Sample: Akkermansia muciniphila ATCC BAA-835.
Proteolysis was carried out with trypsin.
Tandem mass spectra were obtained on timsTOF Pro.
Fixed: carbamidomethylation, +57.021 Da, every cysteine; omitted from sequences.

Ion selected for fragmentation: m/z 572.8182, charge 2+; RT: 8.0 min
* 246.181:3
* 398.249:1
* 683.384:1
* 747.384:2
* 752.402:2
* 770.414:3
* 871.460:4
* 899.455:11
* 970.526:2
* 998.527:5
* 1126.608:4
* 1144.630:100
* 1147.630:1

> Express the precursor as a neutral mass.
First m/z − 1.00728, then × 2: 1143.622 Da.

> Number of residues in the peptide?
The peptide is 11 residues long.

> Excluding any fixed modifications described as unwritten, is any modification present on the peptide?
Modifications to report: none.

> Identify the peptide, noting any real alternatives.
  AGIRPSTSEVK (very high)

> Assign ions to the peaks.
  246.181 y2
  398.249 b4
  683.384 b7
  747.384 y7
  752.402 b8-H2O
  770.414 b8
  871.460 a9
  899.455 b9
  970.526 a10
  998.527 b10
  1144.630 precursor